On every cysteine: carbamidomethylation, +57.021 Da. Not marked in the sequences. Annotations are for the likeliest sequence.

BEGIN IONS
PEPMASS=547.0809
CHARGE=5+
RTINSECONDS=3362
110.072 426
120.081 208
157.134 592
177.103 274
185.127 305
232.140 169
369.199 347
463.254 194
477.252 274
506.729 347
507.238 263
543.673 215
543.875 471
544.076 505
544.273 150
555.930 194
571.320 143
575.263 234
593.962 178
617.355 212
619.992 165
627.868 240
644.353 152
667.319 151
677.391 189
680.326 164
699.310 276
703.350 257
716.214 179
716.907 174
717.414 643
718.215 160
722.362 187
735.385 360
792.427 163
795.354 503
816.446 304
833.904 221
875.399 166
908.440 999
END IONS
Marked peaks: [(232.14, "y2"), (369.20, "y3"), (875.40, "y7"), (506.73, "y8^2"), (575.26, "y9^2"), (667.32, "y11^2"), (555.93, "y14^3"), (703.35, "b6"), (816.45, "b7"), (477.25, "b8^2"), (735.39, "b13^2"), (543.67, "prec-17^5"), (110.07, "H immonium"), (120.08, "F immonium"), (543.88, "prec-17^5 isotope"), (544.08, "prec-17^5 2nd isotope"), (544.27, "prec-17^5 3rd isotope")]
Best match: YSRPAQLHIGFQALHHFCAQHGR
Conf.: almost certain, 99%
Modified residues: only the fixed ones
Share of listed intensity explained: 42%
Bond coverage: 11 of 22
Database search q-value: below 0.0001

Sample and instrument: Digest: trypsin. The instrument in this experiment was Orbitrap Fusion Lumos; ions were fragmented by HCD.